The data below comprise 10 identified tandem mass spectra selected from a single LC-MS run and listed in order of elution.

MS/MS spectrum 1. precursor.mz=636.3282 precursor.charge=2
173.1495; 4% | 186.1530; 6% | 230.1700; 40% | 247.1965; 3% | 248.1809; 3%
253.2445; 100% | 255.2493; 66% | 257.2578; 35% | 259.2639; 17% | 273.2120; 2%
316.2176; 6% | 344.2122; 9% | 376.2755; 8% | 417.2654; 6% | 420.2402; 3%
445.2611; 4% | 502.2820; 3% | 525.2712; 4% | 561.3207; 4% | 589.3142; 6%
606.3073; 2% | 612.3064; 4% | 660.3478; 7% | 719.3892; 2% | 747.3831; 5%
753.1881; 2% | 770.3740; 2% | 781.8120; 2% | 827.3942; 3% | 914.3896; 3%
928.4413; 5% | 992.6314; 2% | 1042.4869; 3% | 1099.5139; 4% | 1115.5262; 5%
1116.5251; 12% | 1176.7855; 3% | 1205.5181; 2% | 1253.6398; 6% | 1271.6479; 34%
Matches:
1) [+229.1629]-NTGSASC[+45.9877]K[+229.1629] (0.90)
Ion assignments:
* 230.17 = tag ion
* 316.22 = a1
* 344.21 = b1
* 376.28 = y1
* 417.27 = a2
* 445.26 = b2
* 502.28 = b3
* 525.27 = y2
* 561.32 = a4
* 589.31 = b4
* 612.31 = y3
* 660.35 = b5
* 719.39 = a6
* 747.38 = b6
* 770.37 = y5
* 827.39 = y6
* 928.44 = y7
* 1271.65 = p

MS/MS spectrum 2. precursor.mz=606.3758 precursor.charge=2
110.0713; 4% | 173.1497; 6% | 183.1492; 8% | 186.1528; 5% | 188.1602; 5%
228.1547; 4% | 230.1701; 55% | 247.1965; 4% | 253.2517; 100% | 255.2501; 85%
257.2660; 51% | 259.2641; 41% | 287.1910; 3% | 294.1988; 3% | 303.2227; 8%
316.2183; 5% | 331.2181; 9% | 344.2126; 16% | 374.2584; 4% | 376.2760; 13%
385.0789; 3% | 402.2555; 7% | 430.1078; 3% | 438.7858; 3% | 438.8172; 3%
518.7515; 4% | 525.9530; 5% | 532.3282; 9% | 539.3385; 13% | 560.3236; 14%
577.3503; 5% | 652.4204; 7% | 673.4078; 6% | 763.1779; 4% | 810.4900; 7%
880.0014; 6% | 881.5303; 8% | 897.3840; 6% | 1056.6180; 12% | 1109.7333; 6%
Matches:
1) [TMT6plex]-TAGTIYK[TMT6plex] (0.98)
Ion assignments:
* 230.17 = tag ion
* 303.22 = a1
* 331.22 = b1
* 374.26 = a2
* 376.28 = y1
* 402.26 = b2
* 532.33 = a4
* 539.34 = y2
* 560.32 = b4
* 652.42 = y3
* 673.41 = b5
* 810.49 = y5
* 881.53 = y6

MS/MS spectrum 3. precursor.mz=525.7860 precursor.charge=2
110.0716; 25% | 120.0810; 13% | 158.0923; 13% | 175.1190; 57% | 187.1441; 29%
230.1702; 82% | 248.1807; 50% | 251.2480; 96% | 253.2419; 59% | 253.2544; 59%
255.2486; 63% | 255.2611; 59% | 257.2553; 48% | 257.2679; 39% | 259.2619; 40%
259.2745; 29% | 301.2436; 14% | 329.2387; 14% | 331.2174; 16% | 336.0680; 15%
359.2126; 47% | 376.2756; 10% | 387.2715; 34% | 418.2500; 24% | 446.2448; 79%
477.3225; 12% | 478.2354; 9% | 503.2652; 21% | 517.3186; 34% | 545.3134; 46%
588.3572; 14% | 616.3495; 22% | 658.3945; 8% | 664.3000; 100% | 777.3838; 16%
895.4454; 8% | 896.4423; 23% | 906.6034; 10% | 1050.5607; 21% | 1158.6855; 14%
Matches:
1) [+229.1629]-VC[+45.9877]ADLVR (0.90)
Ion assignments:
* 158.09 = y1-17
* 175.12 = y1
* 230.17 = tag ion
* 301.24 = a1
* 329.24 = b1
* 387.27 = y3
* 478.24 = b2
* 664.30 = b4
* 777.38 = b5
* 1050.56 = p

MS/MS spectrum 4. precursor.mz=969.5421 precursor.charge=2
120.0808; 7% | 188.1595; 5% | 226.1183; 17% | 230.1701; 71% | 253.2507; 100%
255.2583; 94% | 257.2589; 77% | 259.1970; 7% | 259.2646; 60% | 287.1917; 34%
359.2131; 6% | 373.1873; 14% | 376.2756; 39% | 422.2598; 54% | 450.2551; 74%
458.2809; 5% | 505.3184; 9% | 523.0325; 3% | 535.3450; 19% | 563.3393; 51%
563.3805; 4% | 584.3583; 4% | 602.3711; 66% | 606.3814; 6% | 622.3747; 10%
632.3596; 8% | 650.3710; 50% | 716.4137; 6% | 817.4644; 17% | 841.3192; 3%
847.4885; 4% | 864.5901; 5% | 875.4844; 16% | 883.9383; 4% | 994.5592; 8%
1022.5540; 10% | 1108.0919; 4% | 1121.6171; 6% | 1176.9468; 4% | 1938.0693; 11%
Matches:
1) [TMT6plex]-GYISPQFVTNPEK[TMT6plex] (0.99)
Ion assignments:
* 120.08 = imm F
* 226.12 = int. PQ
* 230.17 = tag ion
* 259.20 = a1
* 287.19 = b1
* 373.19 = int. PQF
* 376.28 = y1
* 422.26 = a2
* 450.26 = b2
* 505.32 = y2
* 535.35 = a3
* 563.34 = b3
* 584.36 = y3-18
* 602.37 = y3
* 622.37 = a4
* 632.36 = b4-18
* 650.37 = b4
* 716.41 = y4
* 817.46 = y5
* 847.49 = a6
* 875.48 = b6
* 994.56 = a7
* 1022.55 = b7
* 1121.62 = b8
* 1938.07 = p

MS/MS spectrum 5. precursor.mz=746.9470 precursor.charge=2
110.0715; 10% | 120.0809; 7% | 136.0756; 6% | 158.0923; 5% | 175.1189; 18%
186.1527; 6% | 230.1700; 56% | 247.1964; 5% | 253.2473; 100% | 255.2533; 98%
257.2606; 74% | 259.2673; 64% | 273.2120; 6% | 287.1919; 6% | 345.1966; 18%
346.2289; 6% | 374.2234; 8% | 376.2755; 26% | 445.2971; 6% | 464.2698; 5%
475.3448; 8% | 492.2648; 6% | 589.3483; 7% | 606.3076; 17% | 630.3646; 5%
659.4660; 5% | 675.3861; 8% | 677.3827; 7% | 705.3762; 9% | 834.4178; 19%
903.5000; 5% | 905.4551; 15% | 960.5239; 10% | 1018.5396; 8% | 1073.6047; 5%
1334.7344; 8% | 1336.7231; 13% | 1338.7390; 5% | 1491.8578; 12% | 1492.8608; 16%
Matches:
1) [TMT6plex]-DFNVEALVK[TMT6plex] (0.99)
Ion assignments:
* 120.08 = imm F
* 230.17 = tag ion
* 345.20 = b1
* 376.28 = y1
* 464.27 = a2
* 475.34 = y2
* 492.26 = b2
* 606.31 = b3
* 659.47 = y4
* 677.38 = a4
* 705.38 = b4
* 834.42 = b5
* 905.46 = b6
* 1018.54 = b7

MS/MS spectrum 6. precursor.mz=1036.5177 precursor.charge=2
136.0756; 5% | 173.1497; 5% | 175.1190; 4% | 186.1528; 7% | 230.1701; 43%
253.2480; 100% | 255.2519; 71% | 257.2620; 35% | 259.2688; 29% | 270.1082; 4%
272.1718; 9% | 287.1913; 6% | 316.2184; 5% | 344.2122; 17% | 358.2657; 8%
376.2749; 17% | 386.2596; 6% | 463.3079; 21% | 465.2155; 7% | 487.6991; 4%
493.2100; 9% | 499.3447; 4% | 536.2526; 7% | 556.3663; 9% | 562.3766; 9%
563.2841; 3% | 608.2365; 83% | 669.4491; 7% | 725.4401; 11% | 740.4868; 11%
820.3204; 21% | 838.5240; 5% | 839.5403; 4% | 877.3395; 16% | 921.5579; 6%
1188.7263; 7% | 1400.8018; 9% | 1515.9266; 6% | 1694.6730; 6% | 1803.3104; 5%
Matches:
1) [+229.1629]-NC[+45.9877]DPDGPLM[+15.9949]LYVSK[+229.1629] (0.90)
Ion assignments:
* 136.08 = imm Y
* 230.17 = tag ion
* 270.11 = int. PDG
* 316.22 = a1
* 344.21 = b1
* 358.27 = y1-18
* 376.27 = y1
* 463.31 = y2
* 465.22 = a2
* 493.21 = b2
* 562.38 = y3
* 608.24 = b3
* 725.44 = y4
* 820.32 = b5
* 838.52 = y5
* 877.34 = b6
* 921.56 = y6-64
* 1188.73 = y9-64
* 1400.80 = y11-64

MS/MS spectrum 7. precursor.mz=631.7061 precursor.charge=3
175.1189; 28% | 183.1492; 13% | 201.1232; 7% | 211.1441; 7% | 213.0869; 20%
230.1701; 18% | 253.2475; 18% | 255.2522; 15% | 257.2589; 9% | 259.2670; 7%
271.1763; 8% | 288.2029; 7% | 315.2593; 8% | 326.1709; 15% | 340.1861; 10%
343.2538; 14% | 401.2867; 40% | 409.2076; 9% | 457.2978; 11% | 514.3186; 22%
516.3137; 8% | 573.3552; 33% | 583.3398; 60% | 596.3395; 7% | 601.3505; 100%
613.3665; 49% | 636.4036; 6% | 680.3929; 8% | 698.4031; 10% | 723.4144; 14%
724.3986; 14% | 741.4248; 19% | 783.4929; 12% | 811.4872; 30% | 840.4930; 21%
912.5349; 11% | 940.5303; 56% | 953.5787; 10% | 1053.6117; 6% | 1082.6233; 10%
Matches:
1) [TMT6plex]-INGSPIELVQPDILR (0.99)
Ion assignments:
* 175.12 = y1
* 183.15 = int. PI-28
* 211.14 = int. PI
* 213.09 = int. PD
* 230.17 = tag ion
* 271.18 = y2-17
* 288.20 = y2
* 315.26 = a1
* 326.17 = int. PDI
* 340.19 = int. PIE
* 343.25 = b1
* 401.29 = y3
* 457.30 = b2
* 514.32 = b3
* 516.31 = y4
* 573.36 = a4
* 583.34 = b4-18
* 596.34 = y5-17
* 601.35 = b4
* 613.37 = y5
* 680.39 = b5-18
* 698.40 = b5
* 723.41 = y6-18
* 724.40 = y6-17
* 741.42 = y6
* 783.49 = a6
* 811.49 = b6
* 840.49 = y7
* 912.53 = a7
* 940.53 = b7
* 953.58 = y8
* 1053.61 = b8
* 1082.62 = y9

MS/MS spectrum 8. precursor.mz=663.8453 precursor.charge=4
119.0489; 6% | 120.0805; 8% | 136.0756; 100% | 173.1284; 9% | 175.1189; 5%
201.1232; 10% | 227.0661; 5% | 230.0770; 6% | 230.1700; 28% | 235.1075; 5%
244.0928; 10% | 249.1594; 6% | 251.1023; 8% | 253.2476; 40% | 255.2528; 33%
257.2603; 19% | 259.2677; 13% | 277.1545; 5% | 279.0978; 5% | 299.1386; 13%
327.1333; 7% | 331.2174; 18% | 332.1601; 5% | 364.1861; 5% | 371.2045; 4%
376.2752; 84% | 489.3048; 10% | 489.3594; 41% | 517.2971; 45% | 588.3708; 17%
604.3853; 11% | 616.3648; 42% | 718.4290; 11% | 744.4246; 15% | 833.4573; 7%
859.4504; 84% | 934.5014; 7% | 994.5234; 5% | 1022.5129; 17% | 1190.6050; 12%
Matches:
1) [TMT6plex]-TWVQDYVSLYYATDNDIK[TMT6plex] (0.99)
Ion assignments:
* 136.08 = imm Y
* 173.13 = int. SL-28
* 201.12 = int. SL
* 230.08 = int. DN
* 230.17 = tag ion
* 235.11 = int. YA
* 244.09 = int. QD
* 249.16 = int. LY-28
* 251.10 = int. DY-28
* 277.15 = int. LY
* 279.10 = int. DY
* 299.14 = int. YY-28
* 327.13 = int. YY
* 331.22 = b1
* 364.19 = int. SLY
* 376.28 = y1
* 489.30 = a2
* 489.36 = y2
* 517.30 = b2
* 588.37 = a3
* 604.39 = y3
* 616.36 = b3
* 718.43 = y4
* 744.42 = b4
* 833.46 = y5
* 859.45 = b5
* 934.50 = y6
* 994.52 = a6
* 1022.51 = b6
* 1190.61 = b8-18

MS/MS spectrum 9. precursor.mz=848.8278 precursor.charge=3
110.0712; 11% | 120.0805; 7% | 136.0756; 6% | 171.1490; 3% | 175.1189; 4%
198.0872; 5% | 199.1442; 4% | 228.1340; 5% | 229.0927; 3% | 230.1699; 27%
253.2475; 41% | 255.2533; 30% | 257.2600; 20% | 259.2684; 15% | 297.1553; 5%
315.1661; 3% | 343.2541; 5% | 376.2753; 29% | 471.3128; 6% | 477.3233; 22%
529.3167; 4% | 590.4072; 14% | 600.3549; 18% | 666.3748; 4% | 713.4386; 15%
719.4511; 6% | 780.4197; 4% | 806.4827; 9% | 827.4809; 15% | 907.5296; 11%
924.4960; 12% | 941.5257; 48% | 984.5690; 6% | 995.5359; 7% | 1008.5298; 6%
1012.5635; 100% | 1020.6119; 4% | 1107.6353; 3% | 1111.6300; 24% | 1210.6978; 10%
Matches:
1) [TMT6plex]-LQELNNAVVVQSLTSELTK[TMT6plex] (0.99)
Ion assignments:
* 171.15 = int. VV-28
* 199.14 = int. VV
* 228.13 = int. LN
* 229.09 = int. NN
* 230.17 = tag ion
* 297.16 = int. VQS-18
* 315.17 = int. VQS
* 343.25 = b1
* 376.28 = y1
* 471.31 = b2
* 477.32 = y2
* 590.41 = y3
* 600.35 = b3
* 713.44 = b4
* 719.45 = y4
* 806.48 = y5
* 827.48 = b5
* 907.53 = y6
* 924.50 = b6-17
* 941.53 = b6
* 984.57 = a7
* 995.54 = b7-17
* 1012.56 = b7
* 1020.61 = y7
* 1107.64 = y8
* 1111.63 = b8
* 1210.70 = b9

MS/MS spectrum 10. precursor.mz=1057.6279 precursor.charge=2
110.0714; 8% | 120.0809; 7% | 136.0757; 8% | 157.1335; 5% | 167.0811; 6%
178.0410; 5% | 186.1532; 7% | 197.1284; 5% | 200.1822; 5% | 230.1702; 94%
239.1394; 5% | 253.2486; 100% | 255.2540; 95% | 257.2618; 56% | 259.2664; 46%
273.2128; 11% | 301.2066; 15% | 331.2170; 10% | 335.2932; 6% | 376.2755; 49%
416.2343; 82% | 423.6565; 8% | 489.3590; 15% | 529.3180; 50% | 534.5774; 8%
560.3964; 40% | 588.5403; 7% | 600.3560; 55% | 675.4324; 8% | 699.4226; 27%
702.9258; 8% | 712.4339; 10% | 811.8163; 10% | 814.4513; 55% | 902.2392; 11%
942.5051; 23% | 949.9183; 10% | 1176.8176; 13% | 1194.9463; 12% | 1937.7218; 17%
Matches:
1) [TMT6plex]-ADLAVDQAISILDALK[TMT6plex] (0.99)
Ion assignments:
* 230.17 = tag ion
* 273.21 = a1
* 301.21 = b1
* 376.28 = y1
* 416.23 = b2
* 489.36 = y2
* 529.32 = b3
* 560.40 = y3
* 600.36 = b4
* 699.42 = b5
* 814.45 = b6
* 942.51 = b7

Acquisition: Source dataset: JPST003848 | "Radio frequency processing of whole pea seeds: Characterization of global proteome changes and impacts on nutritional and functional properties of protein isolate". Biological source: Lathyrus oleraceus subsp. oleraceus. Sample conditions: material: seed protein isolate. Peptides were generated by digestion with trypsin. For these measurements the instrument was Q Exactive.